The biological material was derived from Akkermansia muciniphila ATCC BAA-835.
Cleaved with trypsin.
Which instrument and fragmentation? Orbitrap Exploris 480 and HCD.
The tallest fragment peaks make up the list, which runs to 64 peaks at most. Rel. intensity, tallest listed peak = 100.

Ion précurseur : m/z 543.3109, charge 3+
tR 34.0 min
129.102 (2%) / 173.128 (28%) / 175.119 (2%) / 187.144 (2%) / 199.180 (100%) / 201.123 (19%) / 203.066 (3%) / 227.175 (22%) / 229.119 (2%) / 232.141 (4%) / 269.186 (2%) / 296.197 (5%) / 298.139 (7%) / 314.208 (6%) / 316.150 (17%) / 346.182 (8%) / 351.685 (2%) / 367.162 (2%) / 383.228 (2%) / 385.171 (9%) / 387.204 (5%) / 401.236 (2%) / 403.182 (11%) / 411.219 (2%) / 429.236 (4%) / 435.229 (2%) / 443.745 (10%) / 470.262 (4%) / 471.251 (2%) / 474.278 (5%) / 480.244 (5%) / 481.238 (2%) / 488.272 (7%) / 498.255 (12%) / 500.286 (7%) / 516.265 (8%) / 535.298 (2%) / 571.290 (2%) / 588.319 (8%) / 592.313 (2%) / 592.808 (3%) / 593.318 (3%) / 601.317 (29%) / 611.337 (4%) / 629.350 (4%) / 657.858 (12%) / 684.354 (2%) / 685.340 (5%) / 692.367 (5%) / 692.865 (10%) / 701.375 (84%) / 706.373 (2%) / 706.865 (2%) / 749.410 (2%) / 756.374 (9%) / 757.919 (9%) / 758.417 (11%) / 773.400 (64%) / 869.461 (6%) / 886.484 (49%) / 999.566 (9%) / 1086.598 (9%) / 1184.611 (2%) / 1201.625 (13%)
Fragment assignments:
175.12,y1 +R
232.14,y2 +G
346.18,y3 +N
474.28,y4 +K
588.32,y5 +N
351.69,y6^2+ +N
773.40,y7 +A
387.20,y7^2+
886.48,y8 +L
443.75,y8^2+
999.57,y9 +L
500.29,y9^2+
1086.60,y10 +S
1201.63,y11 +D
601.32,y11^2+
657.86,y12^2+ +L
701.38,y13^2+ +S
757.92,y14^2+ +I
227.18,b2 +LI
314.21,b3 +S
629.35,b6 +LDS
571.29,y5-NH3
685.34,y6-NH3
756.37,y7-NH3
869.46,y8-NH3
435.23,y8-NH3^2+
1184.61,y11-NH3
592.31,y11-H2O^2+
592.81,y11-NH3^2+
692.37,y13-H2O^2+
692.87,y13-NH3^2+
749.41,y14-NH3^2+
296.20,b3-H2O
611.34,b6-H2O
199.18,a2
173.13,internal IS-CO
201.12,internal IS
203.07,internal DS
229.12,internal LD
298.14,internal SLD-H2O
316.15,internal SLD
403.18,internal SLDS
429.24,internal ISLD
758.42,y14^2+ M+1
Possible sequences:
* LISLDSLLANNKNGR | very high, 99%
Modified residues: none; Theoretical neutral mass: 1626.9053 Da; Bond coverage: 14 of 14; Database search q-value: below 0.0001; Taxon: Akkermansia muciniphila; Neutral mass: 1626.911 Da